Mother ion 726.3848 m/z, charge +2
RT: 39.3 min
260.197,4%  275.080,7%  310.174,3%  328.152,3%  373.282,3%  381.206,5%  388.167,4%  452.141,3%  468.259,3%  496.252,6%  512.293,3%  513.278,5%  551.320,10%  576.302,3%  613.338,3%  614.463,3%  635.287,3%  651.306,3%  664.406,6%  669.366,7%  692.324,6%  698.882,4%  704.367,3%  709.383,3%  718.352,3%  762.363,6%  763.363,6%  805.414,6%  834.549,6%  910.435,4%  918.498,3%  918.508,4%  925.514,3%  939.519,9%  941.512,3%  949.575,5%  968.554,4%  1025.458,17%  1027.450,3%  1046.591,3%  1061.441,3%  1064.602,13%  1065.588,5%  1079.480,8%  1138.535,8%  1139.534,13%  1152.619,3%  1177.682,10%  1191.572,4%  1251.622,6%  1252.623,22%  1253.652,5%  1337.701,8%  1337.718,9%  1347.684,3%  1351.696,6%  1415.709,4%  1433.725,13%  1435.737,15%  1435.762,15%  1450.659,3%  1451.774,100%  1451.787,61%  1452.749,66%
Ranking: {"NC(cam)IDN(deam)GYKLILK": "90%"}
PTMs: carbamidomethylation on C2 and deamidation on N5; Formula: C64H106N16O20S; Error: +4.2 ppm; Taxon: Chryseobacterium nematophagum
Explained peaks:
260.197,4%(y2)  275.080,7%(b2)  310.174,3%(n/a)  328.152,3%(n/a)  373.282,3%(y3)  381.206,5%(n/a)  388.167,4%(b3)  452.141,3%(n/a)  468.259,3%(n/a)  496.252,6%(n/a)  512.293,3%(n/a)  513.278,5%(n/a)  551.320,10%(n/a)  576.302,3%(n/a)  613.338,3%(n/a)  614.463,3%(y5)  635.287,3%(n/a)  651.306,3%(n/a)  664.406,6%(n/a)  669.366,7%(y11++)  692.324,6%(n/a)  698.882,4%(n/a)  704.367,3%(n/a)  709.383,3%(n/a)  718.352,3%(n/a)  762.363,6%(n/a)  763.363,6%(n/a)  805.414,6%(n/a)  834.549,6%(y7)  910.435,4%(n/a)  918.498,3%(n/a)  918.508,4%(n/a)  925.514,3%(n/a)  939.519,9%(n/a)  941.512,3%(n/a)  949.575,5%(y8)  968.554,4%(n/a)  1025.458,17%(n/a)  1027.450,3%(n/a)  1046.591,3%(y9-H2O)  1061.441,3%(n/a)  1064.602,13%(y9)  1065.588,5%(n/a)  1079.480,8%(b9)  1138.535,8%(n/a)  1139.534,13%(n/a)  1152.619,3%(n/a)  1177.682,10%(y10)  1191.572,4%(n/a)  1251.622,6%(n/a)  1252.623,22%(n/a)  1253.652,5%(n/a)  1337.701,8%(n/a)  1337.718,9%(y11)  1347.684,3%(n/a)  1351.696,6%(n/a)  1415.709,4%(n/a)  1433.725,13%(n/a)  1435.737,15%(n/a)  1435.762,15%(n/a)  1450.659,3%(n/a)  1451.774,100%(n/a)  1451.787,61%(n/a)  1452.749,66%(n/a)

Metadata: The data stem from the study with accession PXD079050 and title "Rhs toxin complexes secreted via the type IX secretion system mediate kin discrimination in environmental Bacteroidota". Material from Chryseobacterium nematophagum was analysed. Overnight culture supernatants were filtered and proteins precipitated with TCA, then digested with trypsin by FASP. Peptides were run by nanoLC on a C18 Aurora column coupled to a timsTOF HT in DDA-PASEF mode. Recorded for this sample: material: culture supernatant (secreted proteins); genotype: wild type; time: overnight culture; extract: TCA precipitation. The peptides result from digestion with trypsin. Mass spectrometer used: timsTOF HT.